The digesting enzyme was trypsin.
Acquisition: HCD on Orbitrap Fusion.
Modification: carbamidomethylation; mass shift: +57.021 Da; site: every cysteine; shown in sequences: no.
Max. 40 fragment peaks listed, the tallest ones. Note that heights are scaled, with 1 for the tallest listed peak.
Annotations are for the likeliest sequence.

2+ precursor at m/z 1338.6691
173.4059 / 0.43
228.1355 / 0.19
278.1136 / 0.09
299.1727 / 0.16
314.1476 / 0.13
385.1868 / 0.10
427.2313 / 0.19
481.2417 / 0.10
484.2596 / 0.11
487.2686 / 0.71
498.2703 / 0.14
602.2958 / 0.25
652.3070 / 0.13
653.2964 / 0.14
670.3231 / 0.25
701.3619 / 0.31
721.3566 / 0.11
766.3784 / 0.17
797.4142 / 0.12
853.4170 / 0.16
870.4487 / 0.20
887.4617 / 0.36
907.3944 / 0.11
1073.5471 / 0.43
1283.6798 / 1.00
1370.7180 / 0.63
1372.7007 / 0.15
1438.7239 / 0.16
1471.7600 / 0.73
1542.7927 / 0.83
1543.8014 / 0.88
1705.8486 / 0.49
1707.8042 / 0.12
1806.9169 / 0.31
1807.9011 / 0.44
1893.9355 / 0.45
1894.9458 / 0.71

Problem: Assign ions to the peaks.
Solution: y4 (487.27); y5 (602.30); y6 (701.36); y8 (887.46); y9 (1073.55); y11 (1283.68); y12 (1370.72); y13 (1471.76); y14 (1542.79); y15 (1705.85); y16 (1806.92); y17 (1893.94); b2 (228.14); b3 (299.17); b4 (427.23); b5 (498.27); b7 (670.32); b9 (870.45); b5-NH3 (481.24); b7-H2O (652.31); b7-NH3 (653.30); b8-NH3 (766.38); NAQ internal (314.15); NAQA internal (385.19); SPIW internal (484.26); y14+i (1543.80); y17+i (1894.95)

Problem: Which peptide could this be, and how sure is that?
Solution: LNAQAGDLSTYATSPIWSVVDGPWK
Confidence in the match: secure

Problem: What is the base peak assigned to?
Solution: Ion: y11. m/z: 1283.6798. Corresponds to the last 11 residues (PIWSVVDGPWK), charge 1+.

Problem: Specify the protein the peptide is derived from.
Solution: Periplasmic oligopeptide-binding protein (oppA, A0A0D8FXN5), residues 244 to 268.

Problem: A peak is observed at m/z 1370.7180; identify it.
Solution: For m/z 1370.7180, the assignment is y12: the last 12 residues (SPIWSVVDGPWK), charge 1+.